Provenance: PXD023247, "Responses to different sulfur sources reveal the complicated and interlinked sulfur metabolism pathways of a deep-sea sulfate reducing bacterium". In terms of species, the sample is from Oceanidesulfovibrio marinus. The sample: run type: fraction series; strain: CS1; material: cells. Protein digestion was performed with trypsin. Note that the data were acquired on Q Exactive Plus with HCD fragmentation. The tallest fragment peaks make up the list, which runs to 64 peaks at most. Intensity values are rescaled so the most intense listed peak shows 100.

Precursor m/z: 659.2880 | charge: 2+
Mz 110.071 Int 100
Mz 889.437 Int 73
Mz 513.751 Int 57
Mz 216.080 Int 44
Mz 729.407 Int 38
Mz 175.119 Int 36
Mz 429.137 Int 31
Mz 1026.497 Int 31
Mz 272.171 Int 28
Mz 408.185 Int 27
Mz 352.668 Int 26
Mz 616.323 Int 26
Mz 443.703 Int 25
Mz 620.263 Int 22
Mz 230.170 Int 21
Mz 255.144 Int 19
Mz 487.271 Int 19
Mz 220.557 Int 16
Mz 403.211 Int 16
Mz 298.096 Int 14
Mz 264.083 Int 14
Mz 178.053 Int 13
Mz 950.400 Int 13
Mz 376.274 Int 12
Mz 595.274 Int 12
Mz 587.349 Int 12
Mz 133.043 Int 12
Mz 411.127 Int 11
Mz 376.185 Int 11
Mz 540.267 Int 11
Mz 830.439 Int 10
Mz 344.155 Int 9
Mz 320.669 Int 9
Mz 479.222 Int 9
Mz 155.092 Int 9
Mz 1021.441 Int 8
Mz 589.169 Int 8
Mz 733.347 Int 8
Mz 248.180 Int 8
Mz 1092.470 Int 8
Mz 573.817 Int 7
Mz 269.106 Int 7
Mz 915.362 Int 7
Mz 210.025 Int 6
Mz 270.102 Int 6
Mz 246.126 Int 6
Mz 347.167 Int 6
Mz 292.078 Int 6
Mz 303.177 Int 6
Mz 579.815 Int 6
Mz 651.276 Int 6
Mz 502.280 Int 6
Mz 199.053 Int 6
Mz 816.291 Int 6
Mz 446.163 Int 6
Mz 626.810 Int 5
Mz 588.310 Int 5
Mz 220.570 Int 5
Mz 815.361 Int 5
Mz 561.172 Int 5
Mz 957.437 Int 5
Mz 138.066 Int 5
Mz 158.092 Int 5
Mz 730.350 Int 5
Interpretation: C(cam)MHC(cam)INVMPR, very high
Elemental formula: C52H88N18O14S4; Calculated mass: 1316.5610 Da; Mass error: +0.3 ppm; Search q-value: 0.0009; Source protein: Dissimilatory-type sulfite reductase subunit alpha (dsrA, A0A6P1ZMT0); Protein positions: 306-315; Organism: Oceanidesulfovibrio marinus; Stretches of unproven order: C1-M2
Interpreted peaks: immonium H at 110.071, a1 at 133.043, y1-NH3 at 158.092, y1 at 175.119, y2-NH3 at 255.144, a2 at 264.083, MH internal at 269.106, HC(cam)-CO internal at 270.102, y2 at 272.171, b2 at 292.078, HC(cam) internal at 298.096, y3 at 403.211, b3-H2O at 411.127, b3 at 429.137, y4 at 502.280, y8++ at 513.751, a4 at 561.172, b4 at 589.169, y5 at 616.323, y6 at 729.407, b6 at 816.291, y7 at 889.437, b7 at 915.362, y8 at 1026.497